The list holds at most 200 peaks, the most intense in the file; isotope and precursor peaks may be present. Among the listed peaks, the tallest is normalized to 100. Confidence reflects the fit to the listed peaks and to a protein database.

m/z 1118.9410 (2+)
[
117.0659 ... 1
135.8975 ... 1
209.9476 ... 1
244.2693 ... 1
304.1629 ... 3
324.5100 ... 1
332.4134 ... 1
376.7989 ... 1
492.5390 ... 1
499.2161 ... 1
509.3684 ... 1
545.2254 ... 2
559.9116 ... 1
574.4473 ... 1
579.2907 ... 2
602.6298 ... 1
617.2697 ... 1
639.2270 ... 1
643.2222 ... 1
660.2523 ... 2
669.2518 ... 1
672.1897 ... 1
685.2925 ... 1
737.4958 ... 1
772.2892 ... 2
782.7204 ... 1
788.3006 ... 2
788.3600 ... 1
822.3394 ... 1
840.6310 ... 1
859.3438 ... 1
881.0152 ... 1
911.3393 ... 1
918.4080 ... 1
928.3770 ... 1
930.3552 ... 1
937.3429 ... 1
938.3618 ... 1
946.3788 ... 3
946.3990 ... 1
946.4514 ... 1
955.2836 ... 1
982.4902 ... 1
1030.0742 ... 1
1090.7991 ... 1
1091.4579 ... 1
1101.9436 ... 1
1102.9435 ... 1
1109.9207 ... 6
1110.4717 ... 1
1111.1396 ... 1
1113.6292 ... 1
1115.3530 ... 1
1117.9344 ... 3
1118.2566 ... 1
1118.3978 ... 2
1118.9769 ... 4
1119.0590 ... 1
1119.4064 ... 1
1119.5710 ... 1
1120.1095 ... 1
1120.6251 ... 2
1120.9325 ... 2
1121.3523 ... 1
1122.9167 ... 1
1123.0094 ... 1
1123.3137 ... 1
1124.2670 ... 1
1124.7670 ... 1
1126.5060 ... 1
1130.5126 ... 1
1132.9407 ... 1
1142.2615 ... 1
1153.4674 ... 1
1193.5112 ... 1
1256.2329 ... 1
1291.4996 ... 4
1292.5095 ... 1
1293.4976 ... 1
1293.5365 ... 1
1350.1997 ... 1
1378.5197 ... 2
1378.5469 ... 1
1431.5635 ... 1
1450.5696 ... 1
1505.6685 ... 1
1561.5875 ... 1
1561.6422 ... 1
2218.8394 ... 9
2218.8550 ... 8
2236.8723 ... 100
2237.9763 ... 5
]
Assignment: AEENTDQASPQEDY[+79.9663]AGFER [fairly confident, 90%]
Modifications: phosphorylation on Y14 | Elemental formula: C89H130N25O41P | Calculated monoisotopic mass: 2235.8594 Da | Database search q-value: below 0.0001 | Source protein: Midasin (MDN1, Q9NU22) | Protein positions: 4530-4548 | Order taken from the database: A1-T5, P10-E12, D13-Y14, A15-F17, E18-R19
Annotation:
y2: 304.16
b5: 545.23
y5: 579.29
b6-17: 643.22
b6: 660.25
b7: 788.30
b8: 859.34
b9-18: 928.38
y7: 937.34
b9: 946.38
precursor-18^2: 1109.92
b11-18: 1153.47
y10: 1291.50
y10 13C: 1292.51
y11: 1378.52
y12-18: 1431.56
precursor: 2236.87

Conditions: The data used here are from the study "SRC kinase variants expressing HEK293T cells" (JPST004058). The origin of the sample is Homo sapiens. Conditions of this sample: strain: HEK293T; material: cell lysate; extract: TiO2 phosphopeptide enrichment. Digestion of the proteins employed trypsin.